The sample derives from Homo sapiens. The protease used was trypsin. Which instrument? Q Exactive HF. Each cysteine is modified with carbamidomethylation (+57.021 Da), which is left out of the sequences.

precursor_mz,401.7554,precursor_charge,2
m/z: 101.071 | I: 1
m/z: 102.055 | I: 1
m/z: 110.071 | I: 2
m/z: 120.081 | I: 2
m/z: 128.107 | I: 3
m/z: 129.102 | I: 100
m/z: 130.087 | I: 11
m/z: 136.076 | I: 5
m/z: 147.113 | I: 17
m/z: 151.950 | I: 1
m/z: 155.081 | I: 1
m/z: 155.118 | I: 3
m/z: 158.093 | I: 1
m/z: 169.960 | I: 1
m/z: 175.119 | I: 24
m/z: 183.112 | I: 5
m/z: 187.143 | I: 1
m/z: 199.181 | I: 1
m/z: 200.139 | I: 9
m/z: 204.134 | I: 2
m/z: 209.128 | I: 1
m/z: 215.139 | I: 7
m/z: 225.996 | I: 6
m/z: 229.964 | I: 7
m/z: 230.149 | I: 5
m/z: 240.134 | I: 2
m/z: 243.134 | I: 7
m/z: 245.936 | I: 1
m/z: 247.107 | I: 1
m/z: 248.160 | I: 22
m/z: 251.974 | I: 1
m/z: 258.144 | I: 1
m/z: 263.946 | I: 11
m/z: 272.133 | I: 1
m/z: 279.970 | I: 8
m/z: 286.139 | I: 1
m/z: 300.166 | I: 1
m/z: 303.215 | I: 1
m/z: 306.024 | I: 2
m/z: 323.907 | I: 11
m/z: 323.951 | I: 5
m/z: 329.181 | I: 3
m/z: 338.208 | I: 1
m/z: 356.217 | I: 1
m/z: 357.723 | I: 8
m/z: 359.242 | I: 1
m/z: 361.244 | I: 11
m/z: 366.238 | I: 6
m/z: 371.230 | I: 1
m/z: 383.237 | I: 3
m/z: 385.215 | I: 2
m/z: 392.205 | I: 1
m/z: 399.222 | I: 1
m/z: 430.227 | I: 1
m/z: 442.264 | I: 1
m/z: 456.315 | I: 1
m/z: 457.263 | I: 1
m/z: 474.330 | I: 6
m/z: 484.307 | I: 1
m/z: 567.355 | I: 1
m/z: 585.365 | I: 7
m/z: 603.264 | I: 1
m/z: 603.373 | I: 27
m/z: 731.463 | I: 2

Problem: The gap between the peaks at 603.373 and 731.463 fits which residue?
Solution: The spacing of 128.090 matches lysine (K), whose residue mass is 128.095.

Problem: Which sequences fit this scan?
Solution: AKEILTK [confident]

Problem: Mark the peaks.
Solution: imm(E) (102.055), y1-H2O (129.102), y1-NH3 (130.087), y1 (147.113), b2-NH3 (183.112), b2 (200.139), y2-H2O (230.149), y2 (248.160), b3 (329.181), int(EIL-H2O) (338.208), int(EIL) (356.217), y6-NH3²⁺ (357.723), y3 (361.244), y6²⁺ (366.238), int(KEI) (371.230), b4 (442.264), y4-H2O (456.315), int(EILT) (457.263), y4 (474.330), y5-H2O (585.365), y5 (603.373), y6 (731.463)

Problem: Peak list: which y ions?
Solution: y1, y2, y3, y4, y5 and y6.